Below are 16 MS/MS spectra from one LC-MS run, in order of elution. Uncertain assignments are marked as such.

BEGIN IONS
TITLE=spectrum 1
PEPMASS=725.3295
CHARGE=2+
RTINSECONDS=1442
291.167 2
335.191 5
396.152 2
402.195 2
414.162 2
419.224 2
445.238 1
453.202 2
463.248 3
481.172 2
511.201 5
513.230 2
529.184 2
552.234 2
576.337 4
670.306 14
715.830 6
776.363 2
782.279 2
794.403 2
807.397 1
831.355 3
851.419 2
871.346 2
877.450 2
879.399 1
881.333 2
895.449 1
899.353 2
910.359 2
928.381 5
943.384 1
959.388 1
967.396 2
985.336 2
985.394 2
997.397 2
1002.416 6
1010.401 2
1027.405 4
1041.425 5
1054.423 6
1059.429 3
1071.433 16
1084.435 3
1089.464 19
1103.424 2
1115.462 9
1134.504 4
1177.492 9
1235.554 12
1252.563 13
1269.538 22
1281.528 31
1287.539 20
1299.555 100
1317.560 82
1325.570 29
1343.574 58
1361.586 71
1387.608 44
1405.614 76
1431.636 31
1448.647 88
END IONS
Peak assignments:
335.191  y3
463.248  y4
576.337  y5
794.403  y7
895.449  y8
1115.462  b10
445.238  y4-H2O
877.450  y8-H2O
Ranked matches: {"EVSTNTAM(ox)IQTSK + an aluminium ion in place of three protons (+23.958 Da) (site open)": 0.35, "anything else": 0.65}

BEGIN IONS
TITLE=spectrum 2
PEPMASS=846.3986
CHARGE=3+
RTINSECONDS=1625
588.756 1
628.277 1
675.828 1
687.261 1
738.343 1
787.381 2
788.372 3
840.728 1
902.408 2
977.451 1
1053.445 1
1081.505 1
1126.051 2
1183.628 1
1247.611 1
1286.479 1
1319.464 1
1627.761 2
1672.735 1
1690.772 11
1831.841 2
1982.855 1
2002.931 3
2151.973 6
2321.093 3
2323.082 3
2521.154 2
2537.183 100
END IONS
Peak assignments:
977.451  y8
2151.973  y20
1126.051  y21²⁺
738.343  b8
840.728  precursor-NH3³⁺
2537.183  precursor
Ranked matches: {"SQAVTGGHTQIQAGSHTETVEQDR": 0.60, "anything else": 0.40}

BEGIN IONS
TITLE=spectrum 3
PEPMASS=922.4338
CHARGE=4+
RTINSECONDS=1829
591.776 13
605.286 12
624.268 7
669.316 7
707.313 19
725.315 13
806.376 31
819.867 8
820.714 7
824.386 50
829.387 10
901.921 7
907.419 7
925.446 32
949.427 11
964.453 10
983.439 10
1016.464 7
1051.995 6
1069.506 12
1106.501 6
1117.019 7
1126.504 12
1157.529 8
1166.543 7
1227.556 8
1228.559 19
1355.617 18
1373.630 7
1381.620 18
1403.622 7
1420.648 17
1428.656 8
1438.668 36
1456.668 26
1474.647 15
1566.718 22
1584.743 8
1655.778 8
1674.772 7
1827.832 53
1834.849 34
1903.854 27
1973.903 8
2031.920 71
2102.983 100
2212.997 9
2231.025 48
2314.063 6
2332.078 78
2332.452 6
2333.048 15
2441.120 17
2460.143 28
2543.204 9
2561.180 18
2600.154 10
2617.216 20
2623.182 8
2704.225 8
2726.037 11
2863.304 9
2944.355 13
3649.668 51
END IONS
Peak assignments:
1474.647  y13
1674.772  y15
901.921  y16²⁺
1903.854  y17
2031.920  y19
1016.464  y19²⁺
2102.983  y20
1051.995  y20²⁺
2231.025  y21
2332.078  y22
1166.543  y22²⁺
2460.143  y23
820.714  y23³⁺
2561.180  y24
1381.620  y27²⁺
2863.304  y28
624.268  b6
725.315  b7
824.386  b8
925.446  b9
1069.506  b11
1126.504  b12
1227.556  b13
1355.617  b14
1456.668  b15
1584.743  b16
1655.778  b17
2212.997  b23
829.387  y15-NH3²⁺
2314.063  y22-H2O
1157.529  y22-H2O²⁺
2543.204  y24-H2O
2600.154  y25-H2O
2944.355  y29-H2O
707.313  b7-H2O
806.376  b8-H2O
907.419  b9-H2O
964.453  b10-H2O
605.286  b13-H2O²⁺
669.316  b14-H2O²⁺
1438.668  b15-H2O
1566.718  b16-H2O
819.867  b17-NH3²⁺
1428.656  a15
Ranked matches: {"AHQTGETVTGSGTQTQAGATQTVEQDSSHQTGR(me)TSK": 0.15, "AHQTGETVTGSGTQTQAGATQTVE(me)QDSSHQTGRTSK": 0.10, "AHQTGETVTGSGTQTQAGATQTVEQD(me)SSHQTGRTSK": 0.10, "anything else": 0.65}
Positional isomers that this scan does not fully resolve.

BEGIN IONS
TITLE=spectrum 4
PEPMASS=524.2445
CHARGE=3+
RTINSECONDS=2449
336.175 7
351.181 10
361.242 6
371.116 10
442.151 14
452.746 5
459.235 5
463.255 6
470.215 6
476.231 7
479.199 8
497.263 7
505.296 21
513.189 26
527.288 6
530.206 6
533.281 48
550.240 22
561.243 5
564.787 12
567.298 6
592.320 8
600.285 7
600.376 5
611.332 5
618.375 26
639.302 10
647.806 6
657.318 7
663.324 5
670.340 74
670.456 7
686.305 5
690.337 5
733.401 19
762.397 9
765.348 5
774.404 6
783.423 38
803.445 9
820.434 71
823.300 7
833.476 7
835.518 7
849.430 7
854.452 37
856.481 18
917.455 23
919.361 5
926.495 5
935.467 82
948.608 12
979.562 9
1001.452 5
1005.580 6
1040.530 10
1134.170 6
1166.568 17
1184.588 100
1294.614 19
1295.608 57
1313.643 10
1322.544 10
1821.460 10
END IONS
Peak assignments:
533.281  y4
670.340  y5
783.423  y6
854.452  y7
463.255  y8²⁺
1040.530  y9
1184.588  y11
1166.568  y11-H2O
1294.614  y12-H2O
1295.608  y12-NH3
647.806  y12-H2O²⁺
513.189  b5-H2O
Ranked matches: {"EEQGSDAALHFNPR": 0.99}
Intensity explained: 42%; From protein: Galectin-7 (LGALS7, P47929); Residues: 41-54; Order taken from the database: E1-Q3, G4-S5, F11-R14

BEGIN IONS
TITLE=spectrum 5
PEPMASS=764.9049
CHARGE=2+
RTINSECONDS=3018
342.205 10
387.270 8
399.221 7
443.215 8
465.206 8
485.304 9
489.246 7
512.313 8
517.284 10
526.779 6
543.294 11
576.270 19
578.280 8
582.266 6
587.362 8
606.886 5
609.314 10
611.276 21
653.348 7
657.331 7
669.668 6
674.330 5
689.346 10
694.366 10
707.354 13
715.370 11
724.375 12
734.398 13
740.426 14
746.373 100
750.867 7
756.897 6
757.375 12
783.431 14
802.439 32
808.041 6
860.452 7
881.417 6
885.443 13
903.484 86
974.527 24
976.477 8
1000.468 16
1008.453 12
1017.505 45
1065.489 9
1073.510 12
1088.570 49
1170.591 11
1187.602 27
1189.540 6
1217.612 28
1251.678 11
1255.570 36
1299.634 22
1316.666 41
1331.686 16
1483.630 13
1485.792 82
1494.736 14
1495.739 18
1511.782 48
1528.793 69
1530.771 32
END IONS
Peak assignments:
489.246  y4
576.270  y5
689.346  y6
746.373  y7
1017.505  y9
1187.602  y11
1316.666  y12
715.370  y13²⁺
342.205  b3
399.221  b4
512.313  b5
783.431  b7
885.443  y8-H2O
1000.468  y9-NH3
1170.591  y11-NH3
1299.634  y12-NH3
609.314  b6-NH3
1528.793  precursor
Ranked matches: {"VIEGINR(cit)GLSNAER": 0.99}
Intensity explained: 36%; From protein: Suprabasin (SBSN, Q6UWP8); Residues: 32-45; Order taken from the database: N6-R7, N11-R14

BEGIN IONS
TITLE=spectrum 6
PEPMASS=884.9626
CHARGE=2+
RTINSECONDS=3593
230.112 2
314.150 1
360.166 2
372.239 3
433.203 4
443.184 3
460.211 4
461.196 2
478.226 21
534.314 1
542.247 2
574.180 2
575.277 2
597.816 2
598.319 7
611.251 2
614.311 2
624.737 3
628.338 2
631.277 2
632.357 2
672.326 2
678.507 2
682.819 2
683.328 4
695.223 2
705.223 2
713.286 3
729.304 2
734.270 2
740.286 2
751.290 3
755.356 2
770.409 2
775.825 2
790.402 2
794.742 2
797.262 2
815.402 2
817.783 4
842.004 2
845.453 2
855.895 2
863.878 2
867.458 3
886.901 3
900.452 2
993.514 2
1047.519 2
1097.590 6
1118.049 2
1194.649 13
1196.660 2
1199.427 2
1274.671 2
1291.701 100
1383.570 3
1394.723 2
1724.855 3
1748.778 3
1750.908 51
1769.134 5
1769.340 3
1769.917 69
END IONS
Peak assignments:
1097.590  y9
1194.649  y10
597.816  y10²⁺
1291.701  y11
770.409  y13²⁺
230.112  b2
478.226  b4
575.277  b5
672.326  b6
614.311  y5-NH3
1274.671  y11-NH3
460.211  b4-H2O
461.196  b4-NH3
993.514  b9-NH3
Ranked matches: {"QTFTPPPQLQQQ(deam)QVK": 0.15, "QTFTPPPQLQQQQ(deam)VK": 0.15, "QTFTPPPQLQQ(deam)QQVK": 0.05, "anything else": 0.65}
Positional isomers that this scan does not fully resolve.

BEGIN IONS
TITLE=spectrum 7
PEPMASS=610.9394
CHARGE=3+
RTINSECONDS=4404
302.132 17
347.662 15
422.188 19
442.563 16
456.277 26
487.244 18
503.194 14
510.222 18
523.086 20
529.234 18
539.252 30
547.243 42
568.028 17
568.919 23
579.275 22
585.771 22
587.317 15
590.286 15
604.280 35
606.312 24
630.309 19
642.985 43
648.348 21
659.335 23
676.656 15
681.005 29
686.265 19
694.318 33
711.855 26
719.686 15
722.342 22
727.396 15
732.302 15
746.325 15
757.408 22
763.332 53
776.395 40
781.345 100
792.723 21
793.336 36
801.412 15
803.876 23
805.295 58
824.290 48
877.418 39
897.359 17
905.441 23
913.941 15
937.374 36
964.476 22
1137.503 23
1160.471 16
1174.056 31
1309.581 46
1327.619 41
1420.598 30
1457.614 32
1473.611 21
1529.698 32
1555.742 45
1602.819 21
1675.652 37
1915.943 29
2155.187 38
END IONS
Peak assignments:
547.243  y4
694.318  y5
347.662  y5²⁺
781.345  y6
824.290  b8
937.374  b9
1137.503  b11
529.234  y4-H2O
763.332  y6-H2O
877.418  y7-NH3
793.336  y13-H2O²⁺
Ranked matches: {"AGVEEQEGLLSFQEDR plus an aluminium ion in place of three protons (+23.958 Da), site not determined": 0.40, "anything else": 0.60}

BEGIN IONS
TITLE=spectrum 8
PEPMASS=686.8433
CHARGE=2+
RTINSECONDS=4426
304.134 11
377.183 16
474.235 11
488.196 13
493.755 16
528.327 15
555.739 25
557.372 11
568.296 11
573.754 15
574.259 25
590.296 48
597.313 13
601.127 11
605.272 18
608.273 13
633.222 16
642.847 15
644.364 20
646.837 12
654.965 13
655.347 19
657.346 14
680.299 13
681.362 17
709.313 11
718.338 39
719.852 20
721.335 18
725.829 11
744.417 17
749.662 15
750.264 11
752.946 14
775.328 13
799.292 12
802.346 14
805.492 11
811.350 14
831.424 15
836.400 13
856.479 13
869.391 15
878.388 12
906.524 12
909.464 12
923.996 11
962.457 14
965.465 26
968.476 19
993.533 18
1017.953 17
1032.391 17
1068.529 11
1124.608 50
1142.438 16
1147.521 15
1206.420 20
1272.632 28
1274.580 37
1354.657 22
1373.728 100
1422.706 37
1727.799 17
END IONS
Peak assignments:
557.372  y5
805.492  y7
1124.608  y10
Ranked matches: {"TM(ox)GVM(diox)FTPLTVK": 0.40, "anything else": 0.60}

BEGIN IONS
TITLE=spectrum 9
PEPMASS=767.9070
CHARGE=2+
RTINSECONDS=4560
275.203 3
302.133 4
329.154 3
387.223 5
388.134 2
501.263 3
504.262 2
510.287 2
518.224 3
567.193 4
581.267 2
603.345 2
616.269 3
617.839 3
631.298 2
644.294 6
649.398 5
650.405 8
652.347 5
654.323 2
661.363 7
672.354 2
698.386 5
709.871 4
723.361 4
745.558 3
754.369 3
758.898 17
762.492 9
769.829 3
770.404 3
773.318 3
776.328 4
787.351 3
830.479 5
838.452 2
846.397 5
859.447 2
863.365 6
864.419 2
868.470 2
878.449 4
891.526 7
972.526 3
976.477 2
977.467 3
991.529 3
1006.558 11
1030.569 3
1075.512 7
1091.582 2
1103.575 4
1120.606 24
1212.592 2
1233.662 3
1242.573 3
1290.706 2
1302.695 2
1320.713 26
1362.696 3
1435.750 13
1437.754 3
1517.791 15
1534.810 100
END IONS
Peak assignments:
1006.558  y8
1120.606  y9
1233.662  y10
1320.713  y11
1435.750  y12
302.133  b3
976.477  b8
1103.575  y9-NH3
1302.695  y11-H2O
652.347  y11-NH3²⁺
709.871  y12-NH3²⁺
758.898  precursor-H2O²⁺
1534.810  precursor
Ranked matches: {"VDSINEKW(kyn)ELLGK": 0.55, "anything else": 0.45}

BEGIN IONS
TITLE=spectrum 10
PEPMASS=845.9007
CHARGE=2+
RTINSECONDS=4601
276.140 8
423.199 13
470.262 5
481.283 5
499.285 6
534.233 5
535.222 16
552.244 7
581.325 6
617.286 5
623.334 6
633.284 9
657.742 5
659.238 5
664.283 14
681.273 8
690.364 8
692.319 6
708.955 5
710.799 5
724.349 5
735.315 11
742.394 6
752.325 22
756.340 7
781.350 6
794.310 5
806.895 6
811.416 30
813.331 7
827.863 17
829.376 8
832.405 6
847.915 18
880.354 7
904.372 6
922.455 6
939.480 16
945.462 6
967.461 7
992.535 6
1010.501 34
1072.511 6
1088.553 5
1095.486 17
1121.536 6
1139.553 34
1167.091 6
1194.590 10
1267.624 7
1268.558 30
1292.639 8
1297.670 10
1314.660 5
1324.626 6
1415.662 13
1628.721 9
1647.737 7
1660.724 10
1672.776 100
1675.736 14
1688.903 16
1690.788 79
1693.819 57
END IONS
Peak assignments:
623.334  y5
811.416  y7
939.480  y8
1010.501  y9
1139.553  y10
1415.662  y12
423.199  b3
552.244  b4
752.325  b6
1268.558  b11
922.455  y8-NH3
1121.536  y10-H2O
534.233  b4-H2O
535.222  b4-NH3
1690.788  precursor
Ranked matches: {"QFFEEAQSTEAYLK": 0.99}
Intensity explained: 38%; From protein: Desmoplakin (DSP, P15924); Residues: 380-393; Order taken from the database: Q1-F2, S8-T9, E10-A11, Y12-K14

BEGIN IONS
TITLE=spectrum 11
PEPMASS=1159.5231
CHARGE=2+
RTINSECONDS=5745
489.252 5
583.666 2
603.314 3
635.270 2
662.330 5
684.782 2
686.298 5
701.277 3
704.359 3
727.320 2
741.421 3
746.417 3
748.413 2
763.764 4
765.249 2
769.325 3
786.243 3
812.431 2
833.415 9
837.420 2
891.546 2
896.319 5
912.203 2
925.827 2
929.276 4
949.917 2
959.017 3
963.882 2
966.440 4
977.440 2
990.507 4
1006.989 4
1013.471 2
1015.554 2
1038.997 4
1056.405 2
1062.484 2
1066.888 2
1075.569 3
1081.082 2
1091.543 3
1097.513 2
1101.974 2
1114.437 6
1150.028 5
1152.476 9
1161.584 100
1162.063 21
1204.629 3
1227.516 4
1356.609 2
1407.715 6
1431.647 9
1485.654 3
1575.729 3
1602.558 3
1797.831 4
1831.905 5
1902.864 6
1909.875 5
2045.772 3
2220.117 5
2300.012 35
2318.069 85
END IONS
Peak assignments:
833.415  y8
990.507  y9
1091.543  y10
1204.629  y11
896.319  b7
1114.437  b9
1227.516  b10
1485.654  b12
2318.069  precursor
Ranked matches: {"LEDEFDM(ox)FALTR(cit)GSSLADQR": 0.35, "anything else": 0.65}

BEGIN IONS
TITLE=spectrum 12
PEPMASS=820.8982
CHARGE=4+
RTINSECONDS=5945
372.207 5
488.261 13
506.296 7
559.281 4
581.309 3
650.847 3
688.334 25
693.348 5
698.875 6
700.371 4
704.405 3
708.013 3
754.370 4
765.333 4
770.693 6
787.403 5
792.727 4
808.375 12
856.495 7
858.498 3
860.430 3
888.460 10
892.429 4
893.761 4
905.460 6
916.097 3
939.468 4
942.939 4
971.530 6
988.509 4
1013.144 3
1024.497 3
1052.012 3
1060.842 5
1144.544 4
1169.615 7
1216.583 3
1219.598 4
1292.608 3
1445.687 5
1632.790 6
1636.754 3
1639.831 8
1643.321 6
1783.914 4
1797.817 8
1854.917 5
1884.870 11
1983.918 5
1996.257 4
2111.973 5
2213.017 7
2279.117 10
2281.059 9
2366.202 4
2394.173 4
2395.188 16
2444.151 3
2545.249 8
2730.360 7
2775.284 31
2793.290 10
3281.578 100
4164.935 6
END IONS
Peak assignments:
488.261  y4
559.281  y5
688.334  y6
787.403  y7
888.460  y8
1797.817  y17
1884.870  y18
942.939  y18²⁺
1983.918  y19
2111.973  y20
2213.017  y21
2775.284  y27
506.296  b4
856.495  b8
971.530  b9
1169.615  b11
698.875  b13²⁺
1445.687  b28²⁺
1639.831  b16-H2O
Ranked matches: {"KYTLPPGVDPTQVSSSLSPEGTLTVEAPM(ox)PK with a calcium ion in place of two protons (+37.947 Da) (unlocalised)": 0.35, "anything else": 0.65}

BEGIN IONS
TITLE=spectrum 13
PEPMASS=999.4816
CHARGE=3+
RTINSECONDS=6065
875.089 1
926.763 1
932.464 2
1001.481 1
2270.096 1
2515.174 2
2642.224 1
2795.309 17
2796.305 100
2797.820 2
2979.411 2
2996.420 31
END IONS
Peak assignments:
2270.096  y20
2642.224  y23
2796.305  y25
2996.420  precursor
Ranked matches: {"SLPGQN(deam)EDLVLTGYQVDKNKDDELTGF": 0.15, "SLPGQNEDLVLTGYQVDKNKDDELTGF via the M+1 peak": 0.15, "SLPGQNEDLVLTGYQVDKN(deam)KDDELTGF": 0.10, "SLPGQ(deam)NEDLVLTGYQVDKNKDDELTGF": 0.05, "anything else": 0.55}

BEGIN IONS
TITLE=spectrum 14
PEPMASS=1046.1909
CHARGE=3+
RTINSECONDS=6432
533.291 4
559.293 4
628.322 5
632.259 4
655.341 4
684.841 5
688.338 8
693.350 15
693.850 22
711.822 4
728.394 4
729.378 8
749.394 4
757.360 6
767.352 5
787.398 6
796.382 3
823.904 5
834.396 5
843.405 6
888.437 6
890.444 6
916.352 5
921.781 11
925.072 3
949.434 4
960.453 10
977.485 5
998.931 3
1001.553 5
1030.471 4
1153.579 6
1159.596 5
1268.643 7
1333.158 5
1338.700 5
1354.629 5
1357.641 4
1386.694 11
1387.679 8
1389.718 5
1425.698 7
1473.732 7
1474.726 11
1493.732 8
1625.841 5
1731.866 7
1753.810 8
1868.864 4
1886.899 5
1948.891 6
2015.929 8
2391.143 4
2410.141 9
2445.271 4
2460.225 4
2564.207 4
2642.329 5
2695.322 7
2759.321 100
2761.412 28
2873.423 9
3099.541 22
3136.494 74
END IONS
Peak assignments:
559.293  y5
688.338  y6
787.398  y7
888.437  y8
1001.553  y9
1159.596  y11
1868.864  y18
2759.321  y27
728.394  b7
843.405  b8
1268.643  b12
2391.143  y23-H2O
2695.322  y27-CH4SO
1425.698  b14-NH3
Ranked matches: {"YTLPPGVDPTQVSSSLSPEGTLTVEAPM(ox)PK + a sodium ion in place of a proton (+21.982 Da) (site open)": 0.35, "anything else": 0.65}

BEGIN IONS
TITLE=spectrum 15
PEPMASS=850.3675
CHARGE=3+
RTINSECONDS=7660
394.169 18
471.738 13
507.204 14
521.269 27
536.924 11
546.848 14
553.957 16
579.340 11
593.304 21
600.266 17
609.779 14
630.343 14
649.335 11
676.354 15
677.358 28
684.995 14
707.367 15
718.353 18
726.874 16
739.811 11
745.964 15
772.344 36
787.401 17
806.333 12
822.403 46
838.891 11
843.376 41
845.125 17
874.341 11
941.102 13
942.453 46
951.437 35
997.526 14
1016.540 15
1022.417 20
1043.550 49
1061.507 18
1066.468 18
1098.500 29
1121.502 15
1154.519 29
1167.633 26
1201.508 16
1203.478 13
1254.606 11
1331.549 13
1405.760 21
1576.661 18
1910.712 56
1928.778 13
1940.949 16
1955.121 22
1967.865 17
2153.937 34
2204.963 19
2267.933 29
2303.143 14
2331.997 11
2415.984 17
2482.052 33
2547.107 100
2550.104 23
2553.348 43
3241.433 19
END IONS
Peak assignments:
394.169  y3
874.341  y7
1331.549  y12
600.266  b6
772.344  b8
843.376  b9
942.453  b10
471.738  b10²⁺
609.779  b12²⁺
1576.661  b16
Ranked matches: {"DKPSGDTAAVFEEGGDVDDLLDM(ox)I and an aluminium ion in place of three protons (+23.958 Da), position not fixed by the fragments": 0.40, "anything else": 0.60}

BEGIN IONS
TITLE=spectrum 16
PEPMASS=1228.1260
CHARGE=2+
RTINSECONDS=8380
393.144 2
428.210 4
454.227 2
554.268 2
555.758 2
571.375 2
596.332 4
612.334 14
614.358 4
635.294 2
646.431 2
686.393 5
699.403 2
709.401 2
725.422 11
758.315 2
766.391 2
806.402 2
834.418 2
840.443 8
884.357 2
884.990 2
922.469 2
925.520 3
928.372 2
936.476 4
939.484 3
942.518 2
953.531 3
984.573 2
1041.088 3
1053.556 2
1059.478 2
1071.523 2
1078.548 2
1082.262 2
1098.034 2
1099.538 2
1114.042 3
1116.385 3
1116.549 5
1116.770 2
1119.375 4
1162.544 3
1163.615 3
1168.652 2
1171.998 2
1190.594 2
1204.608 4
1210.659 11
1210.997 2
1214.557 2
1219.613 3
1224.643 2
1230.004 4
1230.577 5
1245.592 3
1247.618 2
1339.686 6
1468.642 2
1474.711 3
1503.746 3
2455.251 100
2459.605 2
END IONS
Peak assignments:
571.375  y5
686.393  y6
984.573  y9
1210.659  y11
1339.686  y12
922.469  y16²⁺
428.210  b4
612.334  b6
725.422  b7
840.443  b8
953.531  b9
1116.549  b10
1245.592  b11
1099.538  b10-NH3
1219.613  precursor-NH3²⁺
2455.251  precursor
Ranked matches: {"NLEALALDLM(diox)EPEQAVDLTLPK": 0.40, "anything else": 0.60}

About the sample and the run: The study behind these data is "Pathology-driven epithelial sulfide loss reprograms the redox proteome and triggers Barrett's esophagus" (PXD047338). The biological source of the sample is Homo sapiens. Biopsies lysed in HEN buffer with NBF-Cl; persulfidated proteins enriched (dimedone-based switch) or total proteome after methanol/chloroform precipitation; trypsin digestion, HLB desalting; nanoLC C18 gradient, timsTOF Pro 2 PASEF DDA; PEAKS Online. Sample details: material: esophageal biopsy. enzyme=trypsin. For these measurements the instrument was timsTOF Pro 2.